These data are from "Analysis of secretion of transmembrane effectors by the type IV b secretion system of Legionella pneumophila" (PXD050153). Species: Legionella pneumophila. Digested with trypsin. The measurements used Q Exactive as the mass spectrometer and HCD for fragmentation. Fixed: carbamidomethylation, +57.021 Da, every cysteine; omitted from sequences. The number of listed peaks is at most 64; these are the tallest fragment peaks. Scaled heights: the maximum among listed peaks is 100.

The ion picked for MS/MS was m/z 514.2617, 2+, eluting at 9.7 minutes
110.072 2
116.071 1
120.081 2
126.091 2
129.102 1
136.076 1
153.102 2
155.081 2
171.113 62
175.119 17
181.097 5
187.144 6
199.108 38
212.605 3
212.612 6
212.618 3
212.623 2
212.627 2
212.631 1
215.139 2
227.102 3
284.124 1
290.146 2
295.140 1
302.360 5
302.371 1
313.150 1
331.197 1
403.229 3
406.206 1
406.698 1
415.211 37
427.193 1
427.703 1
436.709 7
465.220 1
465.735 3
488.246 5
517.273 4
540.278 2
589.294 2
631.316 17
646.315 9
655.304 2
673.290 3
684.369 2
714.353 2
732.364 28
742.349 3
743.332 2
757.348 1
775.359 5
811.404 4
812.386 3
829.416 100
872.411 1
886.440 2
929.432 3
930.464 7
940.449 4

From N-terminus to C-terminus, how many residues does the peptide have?
9 residues.

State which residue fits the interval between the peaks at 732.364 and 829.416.
A residue mass of 97.053, that of proline (P), matches the observed gap of 97.052.

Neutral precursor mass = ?
The neutral mass is 1026.509 Da, from (m/z − 1.00728) × 2.

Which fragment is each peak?
175.119 y1, 290.146 y2, 403.229 y3, 517.273 y4, 631.316 y5, 732.364 y6, 829.416 y7, 415.211 y7 2+, 930.464 y8, 465.735 y8 2+, 199.108 b2, 714.353 y6-H2O, 811.404 y7-H2O, 812.386 y7-NH3, 406.206 y7-H2O 2+, 406.698 y7-NH3 2+, 181.097 b2-H2O, 171.113 a2, 295.140 internal PTN-H2O, 313.150 internal PTN, 427.193 internal PTNN, 540.278 internal PTNNI, 655.304 internal PTNNID

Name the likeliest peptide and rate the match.
1) PTPTNNIDR, probability 99%

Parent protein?
Transporter (JBJ86_07890, A0A128XDU8), residues 401 to 409 (other genes whose proteins hold it: 1).

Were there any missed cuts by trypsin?
No site was missed.

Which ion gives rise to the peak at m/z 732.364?
For m/z 732.364, the assignment is y6: the last 6 residues (TNNIDR), charge 1+.

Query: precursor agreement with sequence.
Computed m/z 514.2620, giving -0.6 ppm error.